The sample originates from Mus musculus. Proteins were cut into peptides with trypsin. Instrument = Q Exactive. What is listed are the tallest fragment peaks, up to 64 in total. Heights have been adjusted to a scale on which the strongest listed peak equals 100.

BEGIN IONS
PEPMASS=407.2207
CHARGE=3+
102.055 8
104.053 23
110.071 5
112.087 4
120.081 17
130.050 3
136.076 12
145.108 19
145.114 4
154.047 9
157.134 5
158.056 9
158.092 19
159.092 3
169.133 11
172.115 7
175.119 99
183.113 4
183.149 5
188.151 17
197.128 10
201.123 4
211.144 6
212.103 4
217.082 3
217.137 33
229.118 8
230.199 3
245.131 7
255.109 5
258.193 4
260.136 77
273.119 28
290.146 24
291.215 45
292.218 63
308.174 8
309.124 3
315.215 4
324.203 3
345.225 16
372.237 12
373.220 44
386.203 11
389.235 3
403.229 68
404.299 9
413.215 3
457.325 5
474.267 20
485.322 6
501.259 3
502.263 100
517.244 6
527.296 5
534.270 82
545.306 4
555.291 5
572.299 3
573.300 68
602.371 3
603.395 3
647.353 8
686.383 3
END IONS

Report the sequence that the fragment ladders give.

In neutral form, the 3+ precursor at m/z 407.2207 has a mass of 1218.640 Da.

In the y series, reading runs from the C-terminus and begins at water plus a proton (19.018):
y1 175.119: +156.101 = R
y2 290.146: +115.027 = D
y3 403.229: +113.083 = L/I
y4 534.270: +131.041 = M
y5 647.353: +113.083 = L/I
Step from the final y ion to the whole peptide (MH+): 572.29 = an open gap

For the b series, read from the N-terminus and start from a proton (1.007):
b1 260.136: +259.129 = D with the terminal +144.10
b2 373.220: +113.084 = L/I
b3 502.263: +129.043 = E
b4 573.300: +71.037 = A
b5 686.383: +113.083 = L/I

The matching sequence is [iTRAQ4plex]-DLEALMLDR, which has a calculated mass of 1218.640 Da. Caveat: nothing in these steps tells L from I.

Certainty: 99%
Identified fragments: 502.263 [b3], 175.119 [y1], 534.270 [y4], 260.136 [b1], 403.229 [y3], 573.300 [b4], 373.220 [b2], 217.137 [int(LM-CO)], 273.119 [y2-NH3], 290.146 [y2], 104.053 [imm(M)], 474.267 [a3], 158.092 [y1-NH3], 145.108 [intact tag], 345.225 [a2], 386.203 [y3-NH3], 102.055 [imm(E)], 647.353 [y5], 229.118 [int(LD)], 245.131 [int(LM)], 517.244 [y4-NH3], 555.291 [b4-H2O], 112.087 [imm(R-NH3)], 545.306 [a4], 201.123 [int(LD-CO)], 686.383 [b5]